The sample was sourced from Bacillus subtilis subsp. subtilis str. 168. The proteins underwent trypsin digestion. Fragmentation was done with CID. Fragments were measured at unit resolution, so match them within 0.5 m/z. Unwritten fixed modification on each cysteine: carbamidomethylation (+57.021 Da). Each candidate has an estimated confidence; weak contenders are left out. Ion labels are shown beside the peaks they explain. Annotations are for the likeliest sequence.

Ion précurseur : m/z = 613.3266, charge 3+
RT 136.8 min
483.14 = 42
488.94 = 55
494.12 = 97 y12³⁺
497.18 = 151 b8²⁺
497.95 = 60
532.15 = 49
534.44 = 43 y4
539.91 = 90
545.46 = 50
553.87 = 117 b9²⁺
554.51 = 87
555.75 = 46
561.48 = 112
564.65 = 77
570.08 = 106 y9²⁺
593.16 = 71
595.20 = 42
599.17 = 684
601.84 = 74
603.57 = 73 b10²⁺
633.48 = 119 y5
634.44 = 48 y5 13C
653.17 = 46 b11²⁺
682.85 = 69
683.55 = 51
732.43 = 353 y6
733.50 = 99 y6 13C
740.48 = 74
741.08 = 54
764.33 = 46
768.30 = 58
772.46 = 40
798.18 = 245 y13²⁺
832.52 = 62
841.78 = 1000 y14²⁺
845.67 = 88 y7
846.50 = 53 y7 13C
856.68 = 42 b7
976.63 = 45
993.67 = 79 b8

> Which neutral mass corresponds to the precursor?
That works out to 1836.958 Da: (m/z − 1.00728) × 3.

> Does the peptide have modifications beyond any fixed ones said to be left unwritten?
Yes. To report: carbamylation on the N-terminus.

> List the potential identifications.
#1 [Carbamyl]-ISDDIIRHIVVKEEE 0.85

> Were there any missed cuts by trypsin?
2 in total, after R7 and K12.

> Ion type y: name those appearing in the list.
y4, y5, y6, y7, y9, y12, y13 and y14.